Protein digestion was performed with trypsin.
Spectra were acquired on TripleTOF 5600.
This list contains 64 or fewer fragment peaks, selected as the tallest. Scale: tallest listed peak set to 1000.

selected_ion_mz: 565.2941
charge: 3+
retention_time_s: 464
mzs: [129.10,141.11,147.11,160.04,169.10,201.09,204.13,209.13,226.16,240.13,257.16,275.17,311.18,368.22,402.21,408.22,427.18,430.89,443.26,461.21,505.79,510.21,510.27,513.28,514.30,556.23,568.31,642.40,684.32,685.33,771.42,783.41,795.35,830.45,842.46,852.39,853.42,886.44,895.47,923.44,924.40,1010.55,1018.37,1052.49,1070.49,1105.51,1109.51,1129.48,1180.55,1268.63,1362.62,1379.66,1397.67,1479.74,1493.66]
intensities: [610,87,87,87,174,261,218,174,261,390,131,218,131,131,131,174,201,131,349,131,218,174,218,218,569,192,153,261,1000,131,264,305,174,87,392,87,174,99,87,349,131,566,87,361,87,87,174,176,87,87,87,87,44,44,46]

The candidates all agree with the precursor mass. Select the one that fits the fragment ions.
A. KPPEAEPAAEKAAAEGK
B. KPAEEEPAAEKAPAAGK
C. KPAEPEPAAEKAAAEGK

KPAEEEPAAEKAPAAGK (B).

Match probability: 99%
Peak assignments:
* 147.11 = y1
* 169.10 = internal PA
* 209.13 = b2-NH3
* 226.16 = b2
* 240.13 = internal PAA
* 257.16 = y3-H2O
* 275.17 = y3
* 408.22 = b4-H2O
* 427.18 = internal PAEE
* 443.26 = y5
* 505.79 = y11 2+
* 514.30 = y6
* 568.31 = internal PAAEKA
* 642.40 = y7
* 684.32 = b6
* 771.42 = y8
* 842.46 = y9
* 923.44 = b9
* 1010.55 = y11
* 1052.49 = b10
* 1268.63 = y13
* 1379.66 = y14-H2O
* 1397.67 = y14